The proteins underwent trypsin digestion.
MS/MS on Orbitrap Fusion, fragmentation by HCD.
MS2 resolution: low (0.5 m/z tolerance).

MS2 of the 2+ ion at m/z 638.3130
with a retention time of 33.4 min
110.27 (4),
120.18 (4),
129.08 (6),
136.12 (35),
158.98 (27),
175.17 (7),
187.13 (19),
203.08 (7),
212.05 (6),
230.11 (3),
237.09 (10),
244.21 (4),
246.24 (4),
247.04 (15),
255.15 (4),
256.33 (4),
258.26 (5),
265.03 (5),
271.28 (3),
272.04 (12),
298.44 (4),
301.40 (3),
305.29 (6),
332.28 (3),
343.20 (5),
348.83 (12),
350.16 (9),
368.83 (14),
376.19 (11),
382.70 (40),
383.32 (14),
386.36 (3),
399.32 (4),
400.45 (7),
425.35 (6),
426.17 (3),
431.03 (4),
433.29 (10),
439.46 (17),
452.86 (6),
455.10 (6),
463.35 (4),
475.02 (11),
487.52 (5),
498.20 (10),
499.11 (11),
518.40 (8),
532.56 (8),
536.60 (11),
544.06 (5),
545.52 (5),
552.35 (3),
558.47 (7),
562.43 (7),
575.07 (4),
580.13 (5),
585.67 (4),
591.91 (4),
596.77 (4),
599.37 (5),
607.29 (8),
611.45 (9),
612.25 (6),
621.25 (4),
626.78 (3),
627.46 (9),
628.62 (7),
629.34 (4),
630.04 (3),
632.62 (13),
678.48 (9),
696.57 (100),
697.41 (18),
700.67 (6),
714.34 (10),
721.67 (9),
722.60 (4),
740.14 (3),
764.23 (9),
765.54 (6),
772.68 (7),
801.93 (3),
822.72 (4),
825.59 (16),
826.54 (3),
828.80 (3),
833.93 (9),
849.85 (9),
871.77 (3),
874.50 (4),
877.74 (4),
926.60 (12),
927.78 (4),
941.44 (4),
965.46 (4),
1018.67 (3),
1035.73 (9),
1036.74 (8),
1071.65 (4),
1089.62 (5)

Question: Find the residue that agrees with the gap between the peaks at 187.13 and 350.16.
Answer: The spacing of 163.03 matches tyrosine (Y), whose residue mass is 163.06.

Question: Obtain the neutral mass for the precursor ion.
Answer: 1274.611 Da = 2 × (m/z − 1.00728).

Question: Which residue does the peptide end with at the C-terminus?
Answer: Arginine (R).

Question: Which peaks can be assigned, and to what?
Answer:
175.17,y1 +R
272.04,y2 +P
498.20,y4 +PE
599.37,y5 +T
696.57,y6 +P
348.83,y6^2+
825.59,y7 +E
926.60,y8 +T
1089.62,y9 +Y
187.13,b2 +SV
350.16,b3 +Y
383.32,y3-H2O
678.48,y6-H2O
1071.65,y9-H2O
332.28,b3-H2O
433.29,b4-H2O
562.43,b5-H2O
136.12,immonium Y
697.41,y6 iso1
826.54,y7 iso1
927.78,y8 iso1

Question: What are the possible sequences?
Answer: SVYTEPTPEPR
Confidence: 0.99

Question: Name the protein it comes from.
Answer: Uncharacterized protein (TK0001_3307, A0A2N9ARH2), residues 31 to 41; number of other genes with the same peptide: 1.

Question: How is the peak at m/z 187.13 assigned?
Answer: At m/z 187.13: b2, corresponding to the first 2 residues (SV), charge 1+.